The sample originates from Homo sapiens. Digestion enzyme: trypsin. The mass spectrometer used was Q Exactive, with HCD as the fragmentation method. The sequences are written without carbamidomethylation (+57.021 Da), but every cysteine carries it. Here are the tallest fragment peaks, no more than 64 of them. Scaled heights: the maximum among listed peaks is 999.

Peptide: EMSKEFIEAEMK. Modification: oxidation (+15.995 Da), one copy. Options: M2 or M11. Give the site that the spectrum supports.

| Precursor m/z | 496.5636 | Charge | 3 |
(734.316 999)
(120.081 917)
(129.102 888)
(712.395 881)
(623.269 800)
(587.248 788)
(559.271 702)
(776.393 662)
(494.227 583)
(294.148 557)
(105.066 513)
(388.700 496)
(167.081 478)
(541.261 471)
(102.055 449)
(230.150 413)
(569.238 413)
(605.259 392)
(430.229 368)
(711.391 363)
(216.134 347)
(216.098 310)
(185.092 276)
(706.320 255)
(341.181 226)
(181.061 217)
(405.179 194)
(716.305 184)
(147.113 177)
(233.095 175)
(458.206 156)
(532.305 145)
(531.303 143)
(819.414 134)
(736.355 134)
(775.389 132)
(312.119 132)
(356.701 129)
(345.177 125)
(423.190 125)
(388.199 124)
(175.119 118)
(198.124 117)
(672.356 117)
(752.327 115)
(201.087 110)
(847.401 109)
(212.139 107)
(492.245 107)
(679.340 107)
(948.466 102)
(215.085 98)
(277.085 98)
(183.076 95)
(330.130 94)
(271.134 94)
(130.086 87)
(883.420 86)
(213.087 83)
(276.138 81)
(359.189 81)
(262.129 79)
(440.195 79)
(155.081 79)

The modified residue is M11: EMSKEFIEAEM[Oxidation]K. The evidence from y2+ at 294.148, y4+ at 494.227 and y5+ at 623.269 fits M11 and not M2.

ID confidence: very high
Fragment annotation:
102.055,a1+
120.081,immonium F
129.102,y1-H2O+
130.086,y1-NH3+
147.113,y1+
230.150,y2-CH4SO+
233.095,a2+
276.138,y2-H2O+
294.148,y2+
312.119,internal-EAE-H2O
330.130,internal-EAE
345.177,internal-SKE
359.189,y3-CH4SO+
405.179,y3-H2O+
423.190,y3+
430.229,y4-CH4SO+
458.206,b4-H2O+
492.245,internal-SKEF
494.227,y4+
559.271,y5-CH4SO+
587.248,b5-H2O+
605.259,b5+
623.269,y5+
672.356,y6-CH4SO+
734.316,b6-H2O+
736.355,y6+
752.327,b6+
847.401,b7-H2O+
883.420,y7+
948.466,y8-CH4SO+